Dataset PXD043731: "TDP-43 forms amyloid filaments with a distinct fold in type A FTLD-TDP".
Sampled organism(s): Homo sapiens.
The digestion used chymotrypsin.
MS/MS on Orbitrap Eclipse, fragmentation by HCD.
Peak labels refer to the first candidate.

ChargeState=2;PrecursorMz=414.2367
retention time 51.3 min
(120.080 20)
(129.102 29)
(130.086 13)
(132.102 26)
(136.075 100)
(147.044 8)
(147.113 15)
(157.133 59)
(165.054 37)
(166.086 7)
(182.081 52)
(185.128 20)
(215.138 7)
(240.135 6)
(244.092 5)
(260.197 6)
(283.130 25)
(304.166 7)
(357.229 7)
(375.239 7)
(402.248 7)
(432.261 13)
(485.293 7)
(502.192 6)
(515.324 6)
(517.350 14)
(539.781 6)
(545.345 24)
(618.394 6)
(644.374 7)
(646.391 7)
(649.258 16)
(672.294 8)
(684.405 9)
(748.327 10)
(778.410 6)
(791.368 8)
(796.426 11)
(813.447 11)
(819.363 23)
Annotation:
imm F	120.08
imm Y	136.08
y1	182.08
y2	283.13
internal FVG	304.17
b3-H2O	357.23
b3	375.24
b4	432.26
a5	517.35
b5	545.35
a6	618.39
b6	646.39
Candidate sequences:
* KFVGITY [98%]
Formula: C41H62N8O10; Theoretical neutral mass: 826.4589 Da; Error: -0.1 ppm; Bonds covered: 4 of 6; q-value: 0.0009; From protein: Myelin proteolipid protein (PLP1, P60201); Residues: 151-157; Specificity: one end was not made by the enzyme